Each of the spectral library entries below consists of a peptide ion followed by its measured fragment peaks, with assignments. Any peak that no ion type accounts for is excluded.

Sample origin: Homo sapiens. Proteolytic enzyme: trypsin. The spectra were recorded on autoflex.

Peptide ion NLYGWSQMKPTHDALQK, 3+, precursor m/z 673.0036
```
200.140 / 7 a2
216.096 / 4 int(SQ)
391.193 / 5 b3
459.293 / 6 y4
475.230 / 7 int(SQMK)
617.270 / 8 b5-NH3
683.832 / 4 y12-NH3++
692.356 / 12 y12++
711.376 / 5 y6
805.392 / 6 y14-NH3++
812.418 / 7 y7
813.903 / 52 y14++
886.921 / 9 y15-NH3++
895.435 / 100 y15++
909.473 / 17 y8
951.974 / 8 y16++
1037.572 / 13 y9
```
Match probability: 0.99